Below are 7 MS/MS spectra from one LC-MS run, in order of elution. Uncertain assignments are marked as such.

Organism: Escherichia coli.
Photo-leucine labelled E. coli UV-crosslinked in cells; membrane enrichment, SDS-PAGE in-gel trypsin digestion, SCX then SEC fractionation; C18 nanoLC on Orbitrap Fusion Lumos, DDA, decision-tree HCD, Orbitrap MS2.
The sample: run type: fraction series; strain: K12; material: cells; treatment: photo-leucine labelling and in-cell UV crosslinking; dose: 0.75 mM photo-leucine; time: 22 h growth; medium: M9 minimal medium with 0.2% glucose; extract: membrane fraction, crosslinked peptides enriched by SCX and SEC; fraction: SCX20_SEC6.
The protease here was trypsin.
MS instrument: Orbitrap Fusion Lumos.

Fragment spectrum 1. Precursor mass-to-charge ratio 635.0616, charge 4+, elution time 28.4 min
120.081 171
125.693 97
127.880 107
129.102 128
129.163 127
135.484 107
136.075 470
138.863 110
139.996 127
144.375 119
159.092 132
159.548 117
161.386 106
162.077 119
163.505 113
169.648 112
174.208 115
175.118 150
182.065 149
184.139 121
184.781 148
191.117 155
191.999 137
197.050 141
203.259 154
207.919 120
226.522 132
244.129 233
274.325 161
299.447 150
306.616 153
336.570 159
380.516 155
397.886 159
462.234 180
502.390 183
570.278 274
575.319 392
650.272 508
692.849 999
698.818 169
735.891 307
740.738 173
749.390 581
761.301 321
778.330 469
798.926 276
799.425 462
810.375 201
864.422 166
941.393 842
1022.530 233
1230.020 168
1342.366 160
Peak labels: 692.849 b12^2+ | 941.393 y6 | 749.390 b13^2+ | 650.272 y4 | 136.075 imm. Y | 778.330 y5 | 799.425 b14^2+ isotope | 575.319 b5 | 761.301 y5-17 | 798.926 b14^2+ | 244.129 int. DK | 462.234 b4 | 120.081 imm. F | 698.818 y10^2+ | 191.117 a2 | 175.118 y1 | 159.092 imm. W
Proposed sequence: FADKLPSEPRENIVYQC[Carbamidomethyl]WER, probability 0.90
Modified residues: carbamidomethylation on C17 | Molecular formula: C113H169N31O34S | Bonds covered: 9 of 19 | Order not fixed by the main ion series: F1-K4, P6-R10, E11-N12, C17-E19

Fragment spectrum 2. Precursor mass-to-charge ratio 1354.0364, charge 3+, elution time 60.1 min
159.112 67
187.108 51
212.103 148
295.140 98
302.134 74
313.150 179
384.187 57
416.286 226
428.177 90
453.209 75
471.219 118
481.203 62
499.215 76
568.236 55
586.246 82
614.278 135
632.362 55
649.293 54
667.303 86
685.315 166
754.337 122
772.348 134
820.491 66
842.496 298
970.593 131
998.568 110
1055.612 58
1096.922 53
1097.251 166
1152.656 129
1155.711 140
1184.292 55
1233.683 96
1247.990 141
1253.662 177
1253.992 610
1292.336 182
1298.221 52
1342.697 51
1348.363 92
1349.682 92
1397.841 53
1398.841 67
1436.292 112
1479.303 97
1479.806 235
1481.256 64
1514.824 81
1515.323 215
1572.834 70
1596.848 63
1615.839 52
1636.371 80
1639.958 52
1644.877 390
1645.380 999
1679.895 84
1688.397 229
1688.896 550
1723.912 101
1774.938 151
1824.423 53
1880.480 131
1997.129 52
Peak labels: 1645.380 y30^2+ isotope | 1253.992 y35^3+ isotope | 1688.896 y31^2+ isotope | 1644.877 y30^2+ | 842.496 y8 | 1479.806 y27^2+ isotope | 1688.397 y31^2+ | 416.286 y4 | 1515.323 y28^2+ isotope | 313.150 int. PNT | 1253.662 y35^3+ | 685.315 b7 | 1155.711 y11 | 614.278 b6 | 772.348 b8 | 970.593 y9 | 754.337 b8-18 | 471.219 int. PNTAS | 998.568 y19^2+ | 1723.912 y32^2+ | 295.140 int. PNT-18 | 1479.303 y27^2+ | 1233.683 y23^2+ | 1348.363 precursor-17^3+ | 428.177 int. DPNT | 667.303 b7-18 | 1679.895 y31-17^2+ | 1514.824 y28^2+ | 1636.371 y30-17^2+ | 302.134 b3 | 159.112 a2 | 1398.841 y13 isotope | 820.491 y15^2+ | 384.187 int. PNTA | 632.362 y6 | 1397.841 y13 | 1639.958 y15 | 187.108 b2
Proposed sequence: SVDPNTASPYASYLQYGHIAGIDEILEGKKPITDLGVK, probability 0.90
Modified residues: none | Molecular formula: C183H287N45O59 | Bonds covered: 16 of 37 | Order not fixed by the main ion series: S1-V2, P4-T6, P9-Y10, S12-Q15, Y16-I19, A20-D23, E24-I25, L26-E27, G28-K29, P31-I32, T33-D34, L35-K38

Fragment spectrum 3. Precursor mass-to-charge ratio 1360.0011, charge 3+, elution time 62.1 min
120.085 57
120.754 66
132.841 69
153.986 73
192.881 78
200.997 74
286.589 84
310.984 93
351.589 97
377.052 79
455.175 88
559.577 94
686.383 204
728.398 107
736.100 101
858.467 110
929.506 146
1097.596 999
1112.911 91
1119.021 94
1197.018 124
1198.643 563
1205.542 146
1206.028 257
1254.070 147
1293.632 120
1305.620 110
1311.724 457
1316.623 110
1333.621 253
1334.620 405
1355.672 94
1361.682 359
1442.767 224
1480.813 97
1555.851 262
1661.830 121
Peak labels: 1097.596 y11 | 1198.643 y12 | 1311.724 y13 | 1334.620 b12 isotope | 1555.851 y15 | 1333.621 b12 | 1442.767 y14 | 686.383 y6 | 929.506 y9 | 1197.018 b22-17^2+ | 1305.620 a12 | 858.467 y8
Proposed sequence: YVIGHLC[Carbamidomethyl]SSSTQPASDIYEDEGILMITPAATAPELTAR, probability 0.90
Modified residues: carbamidomethylation on C7 | Molecular formula: C177H281N45O61S2 | Bonds covered: 9 of 37 | Order not fixed by the main ion series: Y1-Q12, P13-I23, P28-A29, T31-A32, P33-R38

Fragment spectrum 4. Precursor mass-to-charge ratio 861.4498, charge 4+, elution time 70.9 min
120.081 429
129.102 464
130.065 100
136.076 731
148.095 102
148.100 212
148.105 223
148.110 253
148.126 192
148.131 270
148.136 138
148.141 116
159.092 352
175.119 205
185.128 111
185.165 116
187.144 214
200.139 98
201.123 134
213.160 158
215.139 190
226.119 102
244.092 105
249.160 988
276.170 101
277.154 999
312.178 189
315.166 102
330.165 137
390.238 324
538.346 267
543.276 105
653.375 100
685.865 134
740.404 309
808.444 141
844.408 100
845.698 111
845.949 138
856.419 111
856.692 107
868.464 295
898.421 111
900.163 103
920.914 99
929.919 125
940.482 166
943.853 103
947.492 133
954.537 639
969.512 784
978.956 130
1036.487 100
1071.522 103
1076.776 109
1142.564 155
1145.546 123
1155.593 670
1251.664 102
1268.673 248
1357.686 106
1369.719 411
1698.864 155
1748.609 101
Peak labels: 277.154 b2 | 249.160 a2 | 969.512 y8 | 136.076 imm. Y | 1155.593 y9 | 1369.719 y11 | 159.092 imm. W | 390.238 b3 | 740.404 y6 | 868.464 y7 | 538.346 y4 | 1268.673 y10 | 187.144 int. LT-28 | 175.119 y1 | 215.139 int. LT | 312.178 y2 | 213.160 int. LV | 330.165 int. TID | 201.123 int. VT | 947.492 y17-18^2+ | 185.165 int. LV-28 | 185.128 int. AL | 244.092 int. DQ | 315.166 int. GGVT | 653.375 y5
Proposed sequence: IYLVDQNDRVMALTIDGGVTLWTQSDLLHR, probability 0.90
Modified residues: none | Molecular formula: C152H244N42O47S | Bonds covered: 12 of 29 | Order not fixed by the main ion series: I1-Y2, V4-V19

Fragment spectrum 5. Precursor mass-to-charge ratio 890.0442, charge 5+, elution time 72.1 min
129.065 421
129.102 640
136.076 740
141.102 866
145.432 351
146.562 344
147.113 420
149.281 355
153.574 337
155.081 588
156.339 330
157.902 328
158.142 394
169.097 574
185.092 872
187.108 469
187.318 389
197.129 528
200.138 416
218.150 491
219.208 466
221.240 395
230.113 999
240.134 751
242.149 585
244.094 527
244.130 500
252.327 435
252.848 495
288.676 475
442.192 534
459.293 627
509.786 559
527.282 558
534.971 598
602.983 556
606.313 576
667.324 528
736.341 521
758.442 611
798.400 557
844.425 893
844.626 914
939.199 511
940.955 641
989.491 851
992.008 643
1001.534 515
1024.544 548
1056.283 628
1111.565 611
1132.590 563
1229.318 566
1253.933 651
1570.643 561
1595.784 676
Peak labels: 230.113 b3 | 136.076 imm. Y | 1595.784 y14 | 129.102 y1-18 | 459.293 y4 | 758.442 y7 | 798.400 y14^2+ | 1024.544 y9 | 218.150 y2 | 129.065 b2 | 147.113 y1 | 200.138 y2-18
Proposed sequence: GATPAASDIQEAKEILVEHYDNIEQKIDDIDHEIADLQAK, probability 0.60

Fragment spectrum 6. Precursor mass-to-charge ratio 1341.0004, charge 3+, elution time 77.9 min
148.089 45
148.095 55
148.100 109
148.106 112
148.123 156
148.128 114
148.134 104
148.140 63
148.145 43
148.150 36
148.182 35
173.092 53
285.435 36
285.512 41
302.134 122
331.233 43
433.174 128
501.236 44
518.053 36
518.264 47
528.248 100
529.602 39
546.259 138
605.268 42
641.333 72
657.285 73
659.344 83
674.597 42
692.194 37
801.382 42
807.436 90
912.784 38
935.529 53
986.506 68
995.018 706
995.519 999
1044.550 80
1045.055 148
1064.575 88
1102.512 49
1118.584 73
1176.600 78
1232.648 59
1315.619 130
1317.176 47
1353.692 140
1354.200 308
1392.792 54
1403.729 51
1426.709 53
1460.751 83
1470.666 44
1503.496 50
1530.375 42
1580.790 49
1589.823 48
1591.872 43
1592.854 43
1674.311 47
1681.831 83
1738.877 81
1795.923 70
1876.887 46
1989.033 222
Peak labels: 995.519 y18^2+ isotope | 995.018 y18^2+ | 1354.200 y24^2+ isotope | 1989.033 y18 | 1045.055 y19^2+ isotope | 1353.692 y24^2+ | 546.259 b5 | 1315.619 b12 | 433.174 b4 | 302.134 b3 | 528.248 b5-18 | 807.436 y7 | 1064.575 y9 | 1681.831 y30^2+ | 659.344 b6 | 1044.550 y19^2+ | 641.333 b6-18 | 986.506 y18-17^2+ | 173.092 b2 | 935.529 y8 | 1102.512 b10 | 518.264 a5 | 1591.872 y14 | 331.233 y3
Proposed sequence: TAEMLLGEQENVGWIDFVPGENAETLIEKYNAQLAK, probability 0.90
Modified residues: none | Molecular formula: C179H278N44O59S | Bonds covered: 14 of 35 | Order not fixed by the main ion series: T1-A2, G7-E10, N11-V12, G13-F17, P19-N22, A23-I27, Y30-Q33, L34-K36

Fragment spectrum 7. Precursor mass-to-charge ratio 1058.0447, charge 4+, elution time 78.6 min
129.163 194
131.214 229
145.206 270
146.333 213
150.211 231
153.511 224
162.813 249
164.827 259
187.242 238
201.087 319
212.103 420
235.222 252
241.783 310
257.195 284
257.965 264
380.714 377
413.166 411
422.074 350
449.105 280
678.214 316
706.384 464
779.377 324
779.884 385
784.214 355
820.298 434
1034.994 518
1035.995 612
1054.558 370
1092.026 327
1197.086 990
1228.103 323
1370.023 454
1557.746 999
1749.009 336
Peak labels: 1557.746 y14 | 1197.086 y22^2+ | 1034.994 y19^2+ | 413.166 int. PADE | 779.884 y14^2+ isotope | 779.377 y14^2+ | 201.087 b2
Proposed sequence: AELDALQAEIRDIALTIPNLPADEVPVGKDENDNVEVSR, probability 0.60